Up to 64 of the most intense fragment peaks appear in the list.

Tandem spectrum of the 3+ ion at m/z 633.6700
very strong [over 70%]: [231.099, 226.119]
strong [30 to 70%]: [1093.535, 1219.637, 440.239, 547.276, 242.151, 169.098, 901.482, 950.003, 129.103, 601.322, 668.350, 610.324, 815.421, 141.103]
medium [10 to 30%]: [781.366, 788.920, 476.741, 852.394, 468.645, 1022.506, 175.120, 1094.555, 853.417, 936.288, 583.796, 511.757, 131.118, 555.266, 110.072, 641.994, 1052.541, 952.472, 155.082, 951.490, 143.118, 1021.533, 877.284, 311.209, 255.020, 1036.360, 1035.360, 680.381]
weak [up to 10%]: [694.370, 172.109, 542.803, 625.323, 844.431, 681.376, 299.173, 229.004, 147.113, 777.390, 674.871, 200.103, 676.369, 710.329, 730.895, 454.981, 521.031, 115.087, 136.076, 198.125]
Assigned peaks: 1219.64 = y10, 440.24 = y3, 901.48 = y16^2, 950.00 = precursor^2, 601.32 = y10-H2O^2, 668.35 = y5, 610.32 = y10^2, 815.42 = y6, 788.92 = y14^2, 476.74 = y7^2, 175.12 = y1, 555.27 = y4, 110.07 = immonium H, 952.47 = y7, 680.38 = b7, 542.80 = b11^2, 844.43 = y15-NH3^2
Best hit: PPQSAAKPGLHFIDQHR (confidence 99%)
Precursor mass error: -1.5 ppm | From protein: Apoptosis-associated speck-like protein containing a CARD (PYCARD, Q9ULZ3) | Protein positions: 103-119 | Organism: Homo sapiens | Residues the ladder does not order: P2-Q3, S4-K7, P8-L10, Q15-H16

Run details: Source organism: Homo sapiens. These are HCD spectra.